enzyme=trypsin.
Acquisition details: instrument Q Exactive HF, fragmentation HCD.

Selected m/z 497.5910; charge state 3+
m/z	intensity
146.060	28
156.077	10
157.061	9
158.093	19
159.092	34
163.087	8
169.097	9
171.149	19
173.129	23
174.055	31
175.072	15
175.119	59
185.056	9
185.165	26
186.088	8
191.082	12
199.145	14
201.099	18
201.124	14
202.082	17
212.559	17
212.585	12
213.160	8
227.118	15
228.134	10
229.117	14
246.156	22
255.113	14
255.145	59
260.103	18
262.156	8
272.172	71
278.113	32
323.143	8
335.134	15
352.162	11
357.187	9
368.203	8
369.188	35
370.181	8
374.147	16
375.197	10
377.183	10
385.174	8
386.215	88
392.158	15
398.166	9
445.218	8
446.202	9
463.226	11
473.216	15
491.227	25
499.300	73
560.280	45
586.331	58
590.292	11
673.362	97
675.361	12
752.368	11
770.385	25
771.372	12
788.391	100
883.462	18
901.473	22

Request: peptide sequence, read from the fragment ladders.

The precursor, m/z 497.5910 with charge state 3+, has neutral mass 1489.751 Da.

Stepping through the y ions from the C-terminus, beginning from water plus a proton (19.018):
y1 175.119: +156.101 = R
y2 272.172: +97.053 = P
y3 386.215: +114.043 = N
y4 499.300: +113.085 = L/I
y5 586.331: +87.031 = S
y6 673.362: +87.031 = S
y7 788.391: +115.029 = D
y8 901.473: +113.082 = L/I
The whole peptide (MH+) lies 589.29 above the last y ion, matching a gap (residues unknown)

b-ion ladder, read starting at the N-terminus, from a single proton (1.007):
b 202.082: +201.075 = a gap (could be N + S, in either order)
b 392.158: +190.076 = W(+3.99)
b 491.227: +99.069 = V
b 590.292: +99.065 = V

From these steps alone: <gap 201.075>W(kyn)VVLDSSLNPR. Each L may be isoleucine.

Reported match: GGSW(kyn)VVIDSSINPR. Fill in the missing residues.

- GGS: calculated 201.075, observed 201.075
Its calculated mass is 1489.753 Da, and the precursor gives 1489.751.

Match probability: 0.90
Fragment assignments: 157.061 [internal SS-18], 158.093 [y1-17], 159.092 [imm. W], 171.149 [internal VV-28], 173.129 [internal SI-28], 175.072 [internal SS], 175.119 [y1], 185.165 [internal VI-28], 199.145 [internal VV], 201.124 [internal SI], 202.082 [b3], 213.160 [internal VI], 228.134 [internal IN], 229.117 [internal ID], 255.145 [y2-17], 260.103 [internal SW(kyn)-18], 272.172 [y2], 278.113 [internal SW(kyn)], 335.134 [internal GSW(kyn)], 368.203 [y3-18], 369.188 [y3-17], 374.147 [b4-18], 377.183 [internal SW(kyn)V], 386.215 [y3], 392.158 [b4], 473.216 [b5-18], 491.227 [b5], 499.300 [y4], 586.331 [y5], 590.292 [b6], 673.362 [y6], 770.385 [y7-18], 788.391 [y7], 883.462 [y8-18], 901.473 [y8]